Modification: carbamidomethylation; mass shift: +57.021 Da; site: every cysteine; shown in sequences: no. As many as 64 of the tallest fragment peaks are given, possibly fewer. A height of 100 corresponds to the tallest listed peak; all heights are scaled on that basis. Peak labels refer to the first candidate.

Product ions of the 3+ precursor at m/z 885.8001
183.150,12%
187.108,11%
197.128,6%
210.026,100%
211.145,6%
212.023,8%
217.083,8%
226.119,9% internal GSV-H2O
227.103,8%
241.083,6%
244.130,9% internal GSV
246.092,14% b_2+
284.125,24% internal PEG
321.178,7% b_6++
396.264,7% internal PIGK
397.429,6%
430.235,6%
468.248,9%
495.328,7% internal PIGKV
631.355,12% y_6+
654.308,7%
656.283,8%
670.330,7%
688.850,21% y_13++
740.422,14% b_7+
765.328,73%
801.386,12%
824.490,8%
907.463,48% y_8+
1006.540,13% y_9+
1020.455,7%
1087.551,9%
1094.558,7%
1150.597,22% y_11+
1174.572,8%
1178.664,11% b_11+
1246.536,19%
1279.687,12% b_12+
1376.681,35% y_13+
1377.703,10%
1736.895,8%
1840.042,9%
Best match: MNPIGKVPVLETPEGSVFESNAIAR
Est. probability: 90%
Mods: none
Molecular formula: C117H191N31O37S
Precursor mass error: +1.8 ppm
Matched intensity: 41%
Cleavages seen: 9 of 24
From protein: Probable elongation factor 1-gamma 1 (At1g09640, O04487)
Protein's organism: Arabidopsis thaliana
Neutral mass: 2654.378 Da

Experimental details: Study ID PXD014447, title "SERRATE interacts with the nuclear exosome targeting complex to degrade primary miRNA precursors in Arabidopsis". This one is from Arabidopsis thaliana. Digestion enzyme: trypsin. The data come from Q Exactive.